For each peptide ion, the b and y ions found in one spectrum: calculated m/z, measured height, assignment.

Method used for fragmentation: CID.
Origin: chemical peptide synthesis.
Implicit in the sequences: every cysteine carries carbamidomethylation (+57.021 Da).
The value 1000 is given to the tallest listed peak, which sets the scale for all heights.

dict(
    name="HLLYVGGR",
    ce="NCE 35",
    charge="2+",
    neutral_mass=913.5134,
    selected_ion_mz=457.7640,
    peak_mz=[664.378, 251.150, 551.294, 777.462, 388.230, 364.234, 289.162, 527.298, 626.366, 389.235, 683.388, 740.409, 175.119, 232.140, 342.197, 370.708, 264.152, 276.150, 332.692],
    abundance=[1000, 497, 285, 220, 72, 66, 37, 32, 29, 12, 7, 5, 4, 4, 3, 2, 1, 1, 1],
    ann=["y(6)+", "b(2)+", "y(5)+", "y(7)+", "y(4)+", "b(3)+", "y(3)+", "b(4)+", "b(5)+", "y(7)++", "b(6)+", "b(7)+", "y(1)+", "y(2)+", "b(6)++", "b(7)++", "b(4)++", "y(5)++", "y(6)++"]
)

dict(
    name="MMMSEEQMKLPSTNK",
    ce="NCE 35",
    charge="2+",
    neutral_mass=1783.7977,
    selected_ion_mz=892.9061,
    peak_mz=[546.288, 1239.524, 659.372, 787.467, 1126.440, 918.508, 1046.566, 827.386, 761.866, 696.345, 998.345, 1175.609, 867.305, 610.203, 1304.651, 588.308, 449.235, 362.203, 1522.724, 1524.656, 1391.683, 394.129, 394.237, 563.724, 739.246, 1423.609, 1638.699, 481.161, 712.308, 1336.577, 620.266, 261.156, 263.088, 1653.765],
    abundance=[1000, 841, 356, 318, 236, 212, 209, 205, 193, 178, 167, 140, 94, 90, 86, 83, 82, 80, 74, 69, 67, 64, 64, 63, 57, 54, 50, 45, 31, 29, 25, 21, 16, 5],
    ann=["y(5)+", "b(10)+", "y(6)+", "y(7)+", "b(9)+", "y(8)+", "y(9)+", "y(14)++", "y(13)++", "y(12)++", "b(8)+", "y(10)+", "b(7)+", "b(5)+", "y(11)+", "y(10)++", "y(4)+", "y(3)+", "y(13)+", "b(13)+", "y(12)+", "b(3)+", "y(7)++", "b(9)++", "b(6)+", "b(12)+", "b(14)+", "b(4)+", "b(12)++", "b(11)+", "b(10)++", "y(2)+", "b(2)+", "y(14)+"]
)

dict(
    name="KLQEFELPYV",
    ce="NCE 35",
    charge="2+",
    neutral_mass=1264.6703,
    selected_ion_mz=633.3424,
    peak_mz=[888.483, 378.202, 574.803, 491.286, 775.398, 493.271, 646.356, 1148.599, 281.150, 620.329, 499.287, 767.397, 370.245, 896.440, 985.535, 444.745, 1024.499, 242.186, 388.203, 1137.583],
    abundance=[1000, 860, 321, 234, 221, 220, 64, 54, 50, 50, 41, 34, 25, 20, 17, 15, 11, 4, 3, 1],
    ann=["b(7)+", "y(3)+", "b(9)++", "y(4)+", "b(6)+", "b(8)++", "b(5)+", "b(9)+", "y(2)+", "y(5)+", "b(4)+", "y(6)+", "b(3)+", "y(7)+", "b(8)+", "b(7)++", "y(8)+", "b(2)+", "b(6)++", "y(9)+"]
)

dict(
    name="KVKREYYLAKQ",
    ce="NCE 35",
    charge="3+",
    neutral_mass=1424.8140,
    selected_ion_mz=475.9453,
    peak_mz=[649.367, 640.380, 576.332, 599.833, 147.076, 459.293, 540.814, 1151.657, 346.208, 402.740, 1080.620, 275.171, 535.785, 484.272, 622.356, 321.208, 804.473, 785.419, 512.367, 228.171, 967.536, 311.682, 256.687, 356.266, 914.462, 230.150, 393.213, 178.636, 173.608],
    abundance=[1000, 831, 619, 294, 184, 122, 115, 85, 50, 49, 48, 39, 38, 37, 34, 31, 22, 22, 20, 19, 17, 13, 11, 7, 7, 4, 3, 1, 1],
    ann=["y(10)++", "b(10)++", "b(9)++", "y(9)++", "y(1)+", "y(4)+", "b(8)++", "b(9)+", "y(3)+", "b(6)++", "b(8)+", "y(2)+", "y(8)++", "b(7)++", "y(5)+", "b(5)++", "b(6)+", "y(6)+", "b(4)+", "b(2)+", "b(7)+", "y(5)++", "b(4)++", "b(3)+", "y(7)+", "y(4)++", "y(6)++", "b(3)++", "y(3)++"]
)

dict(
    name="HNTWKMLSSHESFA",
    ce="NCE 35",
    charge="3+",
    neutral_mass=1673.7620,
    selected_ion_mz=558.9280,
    peak_mz=[719.830, 793.364, 676.314, 769.359, 667.331, 764.321, 611.793, 712.337, 456.231, 877.405, 399.689, 539.236, 677.289, 237.123, 504.726, 1008.445, 252.109, 568.774, 499.747, 453.198, 353.157, 590.257, 324.155, 439.206, 543.263, 1085.520, 270.122, 998.488, 798.372, 339.148, 911.456, 1136.541, 1322.620],
    abundance=[1000, 563, 387, 356, 274, 268, 238, 223, 192, 185, 174, 157, 132, 131, 116, 98, 81, 68, 65, 45, 44, 35, 31, 29, 28, 13, 11, 8, 7, 5, 5, 4, 2],
    ann=["b(12)++", "b(13)++", "b(11)++", "y(13)++", "b(5)+", "y(7)+", "b(10)++", "y(12)++", "b(7)++", "y(8)+", "b(6)++", "b(4)+", "y(6)+", "y(2)+", "y(9)++", "y(9)+", "b(2)+", "y(10)++", "b(8)++", "y(4)+", "b(3)+", "y(5)+", "y(3)+", "y(8)++", "b(9)++", "b(9)+", "b(4)++", "b(8)+", "b(6)+", "y(6)++", "b(7)+", "y(10)+", "y(11)+"]
)

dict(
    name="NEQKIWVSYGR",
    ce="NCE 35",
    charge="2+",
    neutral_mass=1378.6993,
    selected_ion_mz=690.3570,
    peak_mz=[767.383, 880.468, 482.236, 613.330, 581.304, 1008.562, 568.814, 372.151, 898.478, 1136.621, 500.246, 799.410, 395.204, 633.336, 244.093, 504.785, 985.510, 1205.595, 232.140, 1148.573, 603.301, 400.208, 384.195, 493.259, 307.169, 291.156, 1265.664],
    abundance=[1000, 728, 365, 315, 282, 281, 174, 142, 135, 103, 102, 100, 68, 57, 50, 33, 31, 19, 17, 16, 7, 5, 5, 3, 2, 1, 1],
    ann=["y(6)+", "y(7)+", "y(4)+", "b(5)+", "y(5)+", "y(8)+", "y(9)++", "b(3)+", "b(7)+", "y(9)+", "b(4)+", "b(6)+", "y(3)+", "y(10)++", "b(2)+", "y(8)++", "b(8)+", "b(10)+", "y(2)+", "b(9)+", "b(10)++", "b(6)++", "y(6)++", "b(8)++", "b(5)++", "y(5)++", "y(10)+"]
)

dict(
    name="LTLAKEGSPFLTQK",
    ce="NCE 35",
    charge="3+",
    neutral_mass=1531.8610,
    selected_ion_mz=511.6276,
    peak_mz=[659.872, 367.216, 710.396, 603.330, 800.451, 215.139, 733.424, 489.303, 376.219, 567.811, 636.372, 400.729, 579.332, 449.256, 410.732, 399.260, 245.155, 693.885, 713.419, 328.223, 328.703, 1006.520, 527.355, 522.790, 656.398, 275.171, 629.856, 1044.572, 877.478, 439.243, 820.456, 357.213, 147.113, 897.504, 1134.615, 1205.652],
    abundance=[1000, 247, 182, 142, 104, 99, 60, 44, 29, 27, 26, 18, 15, 14, 13, 12, 7, 6, 5, 5, 5, 4, 3, 3, 3, 3, 2, 2, 2, 2, 2, 1, 1, 1, 1, 1],
    ann=["y(12)++", "y(6)++", "y(13)++", "y(11)++", "b(8)+", "b(2)+", "y(6)+", "y(4)+", "y(3)+", "y(10)++", "y(5)+", "b(8)++", "b(11)++", "b(9)++", "y(7)++", "b(4)+", "y(4)++", "b(13)++", "b(7)+", "b(3)+", "b(6)++", "y(9)+", "b(5)+", "b(10)++", "b(6)+", "y(2)+", "b(12)++", "b(10)+", "y(8)+", "y(8)++", "y(7)+", "b(7)++", "y(1)+", "b(9)+", "y(10)+", "y(11)+"]
)

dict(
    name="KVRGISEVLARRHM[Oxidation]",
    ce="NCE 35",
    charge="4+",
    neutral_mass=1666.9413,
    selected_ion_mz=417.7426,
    peak_mz=[513.956, 514.277, 372.198, 480.933, 557.793, 449.756, 400.221, 459.213, 166.053, 303.112, 441.293, 642.846, 385.730, 343.679, 277.692, 455.953, 491.806, 614.335, 554.377, 683.425, 300.173, 321.208, 290.512, 605.375, 527.324, 267.150, 221.150, 615.314, 384.272, 308.161, 770.430, 770.452, 351.885, 428.900, 257.489, 192.640, 229.455, 152.060, 228.171, 641.409, 328.206, 869.520, 230.110, 1053.641, 1209.743, 982.604, 343.187, 686.352, 214.475],
    abundance=[1000, 1000, 249, 119, 104, 100, 60, 46, 31, 16, 14, 13, 11, 9, 7, 6, 6, 5, 5, 5, 4, 4, 3, 3, 3, 2, 2, 1, 1, 1, 1, 1, 1, 1, 1, 1, 1, 1, 1, 1, 1, 1, 1, 1, 1, 1, 1, 1, 1],
    ann=["y(13)+++", "y(8)++", "y(9)+++", "y(12)+++", "y(9)++", "y(7)++", "y(6)++", "y(3)+", "y(1)+", "y(2)+", "b(4)+", "y(11)++", "b(7)++", "y(5)++", "b(5)++", "b(12)+++", "b(9)++", "y(10)++", "b(5)+", "b(12)++", "y(7)+++", "b(6)++", "b(8)+++", "b(11)++", "b(10)++", "y(6)+++", "b(4)++", "y(4)+", "b(3)+", "y(4)++", "y(13)++", "b(7)+", "b(10)+++", "y(11)+++", "b(7)+++", "b(3)++", "y(5)+++", "y(2)++", "b(2)+", "b(6)+", "b(9)+++", "b(8)+", "y(3)++", "b(10)+", "b(11)+", "b(9)+", "y(8)+++", "y(5)+", "b(6)+++"]
)

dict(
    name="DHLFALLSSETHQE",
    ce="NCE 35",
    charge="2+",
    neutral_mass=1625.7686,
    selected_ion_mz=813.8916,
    peak_mz=[697.367, 930.416, 1114.537, 740.365, 1261.606, 1043.500, 730.300, 366.177, 584.283, 897.483, 1374.690, 514.226, 513.246, 253.093, 643.268, 756.378, 413.178, 1351.664, 1214.605, 1113.557, 676.336, 817.332, 984.515, 276.119, 631.307, 557.282, 409.170, 449.245, 810.451, 522.254, 1479.723, 1511.749],
    abundance=[1000, 843, 661, 639, 626, 577, 534, 471, 440, 409, 333, 308, 233, 203, 191, 180, 151, 100, 92, 89, 82, 67, 64, 53, 24, 15, 10, 7, 7, 5, 3, 1],
    ann=["b(6)+", "y(8)+", "y(10)+", "b(13)++", "y(11)+", "y(9)+", "y(6)+", "b(3)+", "b(5)+", "b(8)+", "y(12)+", "y(4)+", "b(4)+", "b(2)+", "y(5)+", "y(13)++", "y(3)+", "b(12)+", "b(11)+", "b(10)+", "b(12)++", "y(7)+", "b(9)+", "y(2)+", "y(11)++", "b(10)++", "y(7)++", "b(8)++", "b(7)+", "y(9)++", "b(13)+", "y(13)+"]
)

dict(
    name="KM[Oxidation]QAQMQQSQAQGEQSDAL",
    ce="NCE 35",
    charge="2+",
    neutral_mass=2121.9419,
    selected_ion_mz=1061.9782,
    peak_mz=[1404.636, 996.431, 990.450, 1205.540, 960.912, 918.416, 1276.577, 1133.507, 862.391, 847.379, 1590.700, 859.883, 734.332, 1389.624, 1261.566, 719.321, 1077.482, 1046.475, 1520.665, 903.399, 533.257, 603.274, 603.292, 1461.657, 1648.723, 1719.760, 475.233, 795.854, 702.822, 405.198, 539.244, 1847.819, 731.332, 404.196, 1718.758, 662.299, 638.792, 1805.791],
    abundance=[1000, 971, 792, 738, 688, 632, 626, 540, 496, 470, 427, 361, 298, 271, 271, 249, 203, 194, 191, 169, 163, 153, 153, 111, 108, 102, 88, 70, 44, 40, 40, 34, 31, 31, 30, 27, 12, 1],
    ann=["b(12)+", "b(18)++", "b(8)+", "b(10)+", "b(17)++", "y(9)+", "b(11)+", "y(11)+", "b(7)+", "y(8)+", "b(14)+", "b(15)++", "b(6)+", "y(13)+", "y(12)+", "y(7)+", "b(9)+", "y(10)+", "y(14)+", "b(16)++", "y(5)+", "b(10)++", "b(5)+", "b(13)+", "y(15)+", "y(16)+", "b(4)+", "b(14)++", "b(12)++", "y(4)+", "b(9)++", "y(17)+", "b(13)++", "b(3)+", "b(15)+", "y(6)+", "b(11)++", "b(16)+"]
)

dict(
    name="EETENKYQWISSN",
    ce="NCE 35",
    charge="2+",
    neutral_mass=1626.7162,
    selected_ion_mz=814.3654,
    peak_mz=[1321.606, 1022.443, 606.288, 1208.522, 307.125, 661.307, 704.823, 734.347, 420.209, 894.384, 685.323, 731.321, 748.339, 897.410, 1408.638, 1139.548, 604.765, 1025.505, 603.226, 749.844, 1369.638, 489.183, 570.278, 1268.591, 360.140, 1495.670, 513.256, 366.164, 259.092, 447.696, 1498.681],
    abundance=[1000, 523, 506, 394, 347, 298, 179, 173, 164, 154, 139, 130, 119, 100, 94, 93, 85, 56, 55, 50, 36, 19, 18, 18, 8, 7, 6, 4, 4, 3, 1],
    ann=["b(10)+", "b(8)+", "y(5)+", "b(9)+", "y(3)+", "b(10)++", "b(11)++", "y(6)+", "y(4)+", "b(7)+", "y(11)++", "b(6)+", "b(12)++", "y(7)+", "b(11)+", "y(9)+", "b(9)++", "y(8)+", "b(5)+", "y(12)++", "y(11)+", "b(4)+", "y(9)++", "y(10)+", "b(3)+", "b(12)+", "y(8)++", "b(6)++", "b(2)+", "b(7)++", "y(12)+"]
)